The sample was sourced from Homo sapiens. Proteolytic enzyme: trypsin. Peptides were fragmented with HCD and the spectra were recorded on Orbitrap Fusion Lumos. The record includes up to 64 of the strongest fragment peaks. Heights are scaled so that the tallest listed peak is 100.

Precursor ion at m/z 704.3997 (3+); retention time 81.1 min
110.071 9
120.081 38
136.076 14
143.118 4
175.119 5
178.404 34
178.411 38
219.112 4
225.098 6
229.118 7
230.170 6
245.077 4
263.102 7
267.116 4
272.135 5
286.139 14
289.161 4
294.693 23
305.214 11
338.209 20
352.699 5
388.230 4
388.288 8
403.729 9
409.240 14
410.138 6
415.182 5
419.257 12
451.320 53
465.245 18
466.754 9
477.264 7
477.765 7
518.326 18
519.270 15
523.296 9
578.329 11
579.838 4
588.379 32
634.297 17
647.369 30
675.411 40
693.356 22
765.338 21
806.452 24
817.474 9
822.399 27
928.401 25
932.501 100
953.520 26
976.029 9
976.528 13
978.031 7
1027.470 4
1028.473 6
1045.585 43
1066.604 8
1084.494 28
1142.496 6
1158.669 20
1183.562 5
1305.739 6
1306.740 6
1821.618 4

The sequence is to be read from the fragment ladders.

The precursor at m/z 704.3997, charge 3+, has a neutral mass of 2110.177 Da.

The y series goes from the C-terminus, and its starting value is water plus a proton (19.018):
y1 451.320: +432.302 = K(+304.21)
y2 588.379: +137.059 = H
y3 675.411: +87.032 = S
y4 806.452: +131.041 = M
y5 953.520: +147.068 = F
y6 1066.604: +113.084 = L/I
MH+ - last y ion: 1044.58 = an unread stretch

The b series is read from the N-terminus and starts from a proton (1.007):
b1 419.257: +418.250 = N with the terminal +304.21
b2 518.326: +99.069 = V
b3 647.369: +129.043 = E
b5 817.474: +170.105 = possibly A + V, or G + L/I (order not shown)
b6 932.501: +115.027 = D
b7 1045.585: +113.084 = L/I
b8 1158.669: +113.084 = L/I
b9 1305.739: +147.070 = F

So far the sequence reads [TMTpro]-NVE(170.105 Da)DLLFMSHK[TMTpro], with masses in place of the unread parts. L stands for leucine or isoleucine, which have the same mass.

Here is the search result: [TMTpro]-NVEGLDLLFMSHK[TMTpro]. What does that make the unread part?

GL accounts for the 170.105 gap (calc. 170.106).
Total: 2110.174 Da calculated, 2110.177 Da from the precursor.

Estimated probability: 99%
Ions assigned: 110.071: H immonium; 120.081: F immonium; 225.098: SH internal; 229.118: VE internal; 286.139: VEG internal; 294.693: y(2)²⁺; 305.214: intact tag; 338.209: y(3)²⁺; 403.729: y(4)²⁺; 415.182: EGLD internal; 419.257: b(1); 451.320: y(1); 477.264: y(5)²⁺; 477.765: y(5)²⁺ iso1; 518.326: b(2); 588.379: y(2); 647.369: b(3); 675.411: y(3); 806.452: y(4); 817.474: b(5); 932.501: b(6); 953.520: y(5); 1045.585: b(7); 1066.604: y(6); 1158.669: b(8); 1305.739: b(9); 1306.740: b(9) iso1